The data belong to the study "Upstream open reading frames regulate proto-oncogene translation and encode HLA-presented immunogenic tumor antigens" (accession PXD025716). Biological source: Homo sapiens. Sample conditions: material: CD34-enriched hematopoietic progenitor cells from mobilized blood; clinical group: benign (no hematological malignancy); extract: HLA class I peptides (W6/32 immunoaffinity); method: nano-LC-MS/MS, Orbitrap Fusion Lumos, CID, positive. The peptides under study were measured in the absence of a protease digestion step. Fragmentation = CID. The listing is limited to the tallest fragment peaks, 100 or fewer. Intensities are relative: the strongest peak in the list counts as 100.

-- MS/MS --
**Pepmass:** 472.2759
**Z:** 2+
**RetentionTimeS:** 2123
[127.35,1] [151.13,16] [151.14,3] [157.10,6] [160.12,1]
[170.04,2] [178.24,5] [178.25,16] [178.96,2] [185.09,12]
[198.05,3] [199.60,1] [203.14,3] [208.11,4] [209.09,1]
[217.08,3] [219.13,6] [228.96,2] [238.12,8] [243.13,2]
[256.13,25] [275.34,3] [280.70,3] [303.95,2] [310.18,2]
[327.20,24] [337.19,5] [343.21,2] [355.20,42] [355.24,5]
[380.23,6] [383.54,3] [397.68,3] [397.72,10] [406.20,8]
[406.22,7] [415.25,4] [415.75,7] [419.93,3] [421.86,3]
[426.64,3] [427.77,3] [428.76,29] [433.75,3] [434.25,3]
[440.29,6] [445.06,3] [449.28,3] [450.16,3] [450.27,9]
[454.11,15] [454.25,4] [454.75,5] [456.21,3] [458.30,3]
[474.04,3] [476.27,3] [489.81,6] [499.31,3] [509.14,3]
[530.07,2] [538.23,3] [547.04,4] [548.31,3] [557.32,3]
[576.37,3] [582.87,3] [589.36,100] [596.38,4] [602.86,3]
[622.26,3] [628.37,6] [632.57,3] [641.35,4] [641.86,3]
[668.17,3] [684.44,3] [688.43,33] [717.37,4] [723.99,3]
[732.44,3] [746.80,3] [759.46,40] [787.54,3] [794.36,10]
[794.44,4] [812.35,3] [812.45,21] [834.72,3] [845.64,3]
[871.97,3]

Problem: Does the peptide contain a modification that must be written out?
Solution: Modifications to report: none.

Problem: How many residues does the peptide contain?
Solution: The peptide is 9 residues long.

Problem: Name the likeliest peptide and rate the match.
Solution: SPAVLKSEL
Match confidence: confident

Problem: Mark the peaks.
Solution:
m/z 157.10: a2+
m/z 185.09: b2+
m/z 217.08: internal SE
m/z 238.12: b3-H2O+
m/z 243.13: y2-H2O+
m/z 256.13: b3+
m/z 327.20: a4+
m/z 337.19: b4-H2O+
m/z 355.20: b4+
m/z 380.23: y7++
m/z 397.72: b8-H2O++
m/z 428.76: y8++
m/z 450.27: b5-H2O+
m/z 476.27: y4+
m/z 589.36: y5+
m/z 596.38: b6+
m/z 688.43: y6+
m/z 759.46: y7+
m/z 794.44: b8-H2O+
m/z 812.45: b8+

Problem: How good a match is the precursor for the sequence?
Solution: The calculated value is m/z 472.2766, and the resulting error is -1.4 ppm.